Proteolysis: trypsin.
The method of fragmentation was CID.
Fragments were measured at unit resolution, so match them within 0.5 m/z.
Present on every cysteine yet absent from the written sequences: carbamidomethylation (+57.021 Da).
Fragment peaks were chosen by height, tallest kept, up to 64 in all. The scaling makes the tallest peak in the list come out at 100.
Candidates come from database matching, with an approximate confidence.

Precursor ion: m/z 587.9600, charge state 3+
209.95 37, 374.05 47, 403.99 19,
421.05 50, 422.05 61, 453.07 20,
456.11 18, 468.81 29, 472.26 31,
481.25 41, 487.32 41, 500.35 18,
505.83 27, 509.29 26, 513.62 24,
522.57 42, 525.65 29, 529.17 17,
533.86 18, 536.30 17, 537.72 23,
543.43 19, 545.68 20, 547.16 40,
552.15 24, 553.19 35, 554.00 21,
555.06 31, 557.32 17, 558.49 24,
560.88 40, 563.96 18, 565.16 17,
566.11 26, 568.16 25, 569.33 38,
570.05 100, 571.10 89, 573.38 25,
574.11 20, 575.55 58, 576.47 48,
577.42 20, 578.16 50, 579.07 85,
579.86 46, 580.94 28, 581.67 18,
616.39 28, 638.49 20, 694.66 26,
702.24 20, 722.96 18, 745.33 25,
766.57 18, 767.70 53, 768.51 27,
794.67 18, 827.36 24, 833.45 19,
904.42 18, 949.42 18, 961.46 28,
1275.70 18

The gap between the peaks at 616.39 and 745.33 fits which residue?
The gap comes to 128.94. The residue that fits is glutamate (E), residue mass 129.04.

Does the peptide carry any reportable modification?
No modifications to list.

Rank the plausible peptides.
VQPFTESDLEELQAR
ID confidence: 99%

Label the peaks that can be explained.
374.05 is y3, 487.32 is y4, 616.39 is y5, 745.33 is y6, 767.70 is y13++, 472.26 is b4, 573.38 is b5, 702.24 is b6, 904.42 is b8, 453.07 is b8++, 509.29 is b9++, 574.11 is b10++, 1275.70 is b11, 638.49 is b11++, 794.67 is b14++, 500.35 is b9-H2O++

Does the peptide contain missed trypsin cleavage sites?
None.